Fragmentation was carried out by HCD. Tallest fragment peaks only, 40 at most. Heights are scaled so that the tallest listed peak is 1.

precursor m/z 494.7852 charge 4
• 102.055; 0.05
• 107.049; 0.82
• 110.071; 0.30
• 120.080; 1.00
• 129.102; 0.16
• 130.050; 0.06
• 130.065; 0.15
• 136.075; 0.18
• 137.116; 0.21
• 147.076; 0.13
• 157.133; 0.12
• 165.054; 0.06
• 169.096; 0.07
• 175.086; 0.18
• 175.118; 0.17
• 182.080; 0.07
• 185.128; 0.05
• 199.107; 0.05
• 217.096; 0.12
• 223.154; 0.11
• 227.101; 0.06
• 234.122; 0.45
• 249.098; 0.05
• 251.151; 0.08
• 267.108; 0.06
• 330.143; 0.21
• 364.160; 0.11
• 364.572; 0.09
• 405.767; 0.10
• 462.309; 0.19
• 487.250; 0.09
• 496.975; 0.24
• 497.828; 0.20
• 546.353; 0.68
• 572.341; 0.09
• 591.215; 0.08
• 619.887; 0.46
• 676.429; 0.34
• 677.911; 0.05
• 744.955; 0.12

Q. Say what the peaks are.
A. 102.055 is imm(E), 110.071 is imm(H), 120.080 is imm(F), 157.133 is int AL-CO, 169.096 is int PA, 175.118 is y1+, 185.128 is int AL, 199.107 is int PE-CO, 223.154 is int HI-CO, 227.101 is int PE, 234.122 is a2+, 249.098 is int EH-H2O, 251.151 is int HI, 267.108 is int EH, 364.160 is int PEH, 364.572 is y10+++, 405.767 is y7++, 462.309 is y8++, 496.975 is y13+++, 497.828 is y9++, 546.353 is y10++, 572.341 is y15+++, 619.887 is y11++, 676.429 is y12++, 744.955 is y13++

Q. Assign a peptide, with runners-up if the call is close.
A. {"NFPEHIFPALVGRPIIR": "confident"}

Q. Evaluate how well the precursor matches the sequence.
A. Against the calculated m/z of 494.7862, the error is -2.0 ppm.